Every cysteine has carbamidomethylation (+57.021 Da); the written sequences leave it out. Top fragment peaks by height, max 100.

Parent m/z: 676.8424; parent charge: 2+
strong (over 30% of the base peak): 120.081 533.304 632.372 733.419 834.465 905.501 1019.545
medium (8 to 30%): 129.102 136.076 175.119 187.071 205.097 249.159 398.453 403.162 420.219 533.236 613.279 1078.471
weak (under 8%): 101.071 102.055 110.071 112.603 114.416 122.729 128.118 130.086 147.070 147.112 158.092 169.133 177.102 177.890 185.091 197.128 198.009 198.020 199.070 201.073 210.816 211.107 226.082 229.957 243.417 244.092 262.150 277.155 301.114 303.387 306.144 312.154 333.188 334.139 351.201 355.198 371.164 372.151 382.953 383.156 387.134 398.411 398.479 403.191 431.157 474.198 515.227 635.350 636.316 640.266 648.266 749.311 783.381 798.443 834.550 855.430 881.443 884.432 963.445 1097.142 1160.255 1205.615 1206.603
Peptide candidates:
1. FGENATTVISASR, 99%
Chemical formula: C57H93N17O21
Mass error: -2.2 ppm
Intensity explained: 65%
Bond coverage: 12 of 12
Source protein: Pre-mRNA-processing factor 19 (A0A5K4F9L9)
Location: 513-525
Species: Schistosoma mansoni
Stretches of unproven order: none
Interpreted peaks:
102.06 imm(E)
120.08 imm(F)
158.09 y1-NH3
175.12 y1
177.10 a2
187.07 GE internal
205.10 b2
226.08 EN-H2O internal
244.09 EN internal
262.15 y2
301.11 GEN internal
306.14 a3
333.19 y3
334.14 b3
372.15 GENA internal
403.19 y4-NH3
420.22 y4
431.16 b4-NH3
533.30 y5
632.37 y6
733.42 y7
834.47 y8
905.50 y9
1019.55 y10
1205.62 y12

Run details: The sample comes from Schistosoma mansoni. Sample conditions: material: esophageal fragment of adult worm; time: adult, 45 days after mouse infection. Protease used: trypsin. Spectrometer: Q Exactive HF.